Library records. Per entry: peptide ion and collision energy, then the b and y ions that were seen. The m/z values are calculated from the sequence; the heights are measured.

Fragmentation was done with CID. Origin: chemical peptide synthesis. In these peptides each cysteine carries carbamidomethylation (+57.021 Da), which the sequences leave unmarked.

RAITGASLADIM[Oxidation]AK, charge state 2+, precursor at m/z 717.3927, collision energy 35
    365.185 500 y3+
    478.269 3501 y4+
    603.824 4500 y12++
    657.368 500 b7+
    770.452 1000 b8+
    841.489 1500 b9+
    956.516 10000 b10+
    1069.600 2000 b11+
    1216.635 1000 b12+
    1287.673 1000 b13+

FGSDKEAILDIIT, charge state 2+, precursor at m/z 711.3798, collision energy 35
    233.150 400 y2+
    461.261 200 y4+
    535.251 100 b5+
    538.767 2100 b10++
    574.345 500 y5+
    595.309 10000 b11++
    637.846 2200 y12++
    651.851 4500 b12++
    664.294 200 b6+
    687.429 300 y6+
    735.331 300 b7+
    758.466 200 y7+
    848.415 1300 b8+
    961.499 1100 b9+
    1076.526 1000 b10+
    1189.610 2300 b11+

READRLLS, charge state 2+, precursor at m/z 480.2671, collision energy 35
    219.134 100 y2+
    286.151 300 b2+
    314.662 1801 b5++
    357.188 400 b3+
    371.204 1200 b6++
    427.746 4399 b7++
    472.215 10000 b4+
    488.319 2100 y4+
    603.346 100 y5+
    674.383 600 y6+
    803.426 600 y7+

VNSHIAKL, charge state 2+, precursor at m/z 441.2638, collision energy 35
    132.102 300 y1+
    214.119 1600 b2+
    260.197 2100 y2+
    276.150 100 b5++
    301.151 600 b3+
    311.669 300 b6++
    331.234 2400 y3+
    334.708 900 y6++
    375.716 10000 b7++
    391.730 3501 y7++
    551.294 2400 b5+
    581.377 1400 y5+
    622.331 5200 b6+
    668.409 4800 y6+
    750.426 1400 b7+
    782.452 1300 y7+